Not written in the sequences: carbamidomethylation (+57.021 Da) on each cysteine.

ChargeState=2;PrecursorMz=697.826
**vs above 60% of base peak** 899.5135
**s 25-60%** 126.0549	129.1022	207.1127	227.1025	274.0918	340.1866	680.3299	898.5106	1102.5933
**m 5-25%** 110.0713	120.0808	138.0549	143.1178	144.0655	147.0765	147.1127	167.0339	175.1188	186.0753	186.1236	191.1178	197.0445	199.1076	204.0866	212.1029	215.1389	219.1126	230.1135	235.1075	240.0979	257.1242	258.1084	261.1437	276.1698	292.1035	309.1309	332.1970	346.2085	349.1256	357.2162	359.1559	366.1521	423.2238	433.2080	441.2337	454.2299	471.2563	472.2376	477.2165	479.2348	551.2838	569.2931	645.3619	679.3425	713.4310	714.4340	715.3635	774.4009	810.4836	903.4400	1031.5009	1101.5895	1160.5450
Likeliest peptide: SFEGAEEEAVQAK
Conf.: 99%
Modified residues: none
Theoretical neutral mass: 1393.6361 Da
Matched intensity: 18%
Bonds covered: 7 of 12
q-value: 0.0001
From protein: Chromosome 29 C11orf98 homolog (C29H11orf98, F6QC40)
Taxon: Bos taurus
Order taken from the database: S1-F2, G4-A5, E8-V10, Q11-A12
Peak identities:
mz,ion
120.0808,immonium F
129.1022,y1-H2O
147.1127,y1
207.1127,a2
235.1075,b2
346.2085,y3
479.2348,y9-NH3^2+
645.3619,y6
774.4009,y7
903.4400,y8
1031.5009,y10
1160.5450,y11

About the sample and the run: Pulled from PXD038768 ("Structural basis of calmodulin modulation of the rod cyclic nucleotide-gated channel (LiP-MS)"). The origin of the sample is Bos taurus. Enzyme: trypsin. These are HCD spectra acquired on Orbitrap Exploris 480.